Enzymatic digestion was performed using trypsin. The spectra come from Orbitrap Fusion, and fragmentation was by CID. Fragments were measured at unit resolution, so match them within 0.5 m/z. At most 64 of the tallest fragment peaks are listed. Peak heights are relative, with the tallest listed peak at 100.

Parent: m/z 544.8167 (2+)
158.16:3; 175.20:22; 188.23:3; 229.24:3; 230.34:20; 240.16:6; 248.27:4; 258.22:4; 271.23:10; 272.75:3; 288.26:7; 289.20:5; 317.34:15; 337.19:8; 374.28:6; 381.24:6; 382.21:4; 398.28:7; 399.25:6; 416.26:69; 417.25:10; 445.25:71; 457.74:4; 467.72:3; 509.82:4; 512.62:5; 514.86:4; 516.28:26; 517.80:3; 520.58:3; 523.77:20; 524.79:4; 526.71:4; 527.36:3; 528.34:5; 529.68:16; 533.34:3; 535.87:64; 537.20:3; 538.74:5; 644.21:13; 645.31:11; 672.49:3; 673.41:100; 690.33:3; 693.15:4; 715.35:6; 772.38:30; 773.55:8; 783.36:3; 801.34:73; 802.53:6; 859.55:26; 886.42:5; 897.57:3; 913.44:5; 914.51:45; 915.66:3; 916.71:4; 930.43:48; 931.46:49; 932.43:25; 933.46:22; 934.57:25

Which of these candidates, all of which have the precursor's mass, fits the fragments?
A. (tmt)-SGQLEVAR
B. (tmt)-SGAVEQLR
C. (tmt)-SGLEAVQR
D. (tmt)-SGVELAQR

B, (tmt)-SGAVEQLR. Matched b and y ions stand at 6 for A, 13 for B, 6 for C and 6 for D.

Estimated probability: 0.99
Marked peaks:
175.20 → y1
288.26 → y2
416.26 → y3
644.21 → y5
715.35 → y6
772.38 → y7
317.34 → b1
374.28 → b2
445.25 → b3
673.41 → b5
801.34 → b6
914.51 → b7
158.16 → y1-NH3
271.23 → y2-NH3
398.28 → y3-H2O
528.34 → y4-NH3
783.36 → b6-H2O
897.57 → b7-NH3
516.28 → a4
535.87 → precursor-H2O++
773.55 → y7 iso1
802.53 → b6 iso1
915.66 → b7 iso1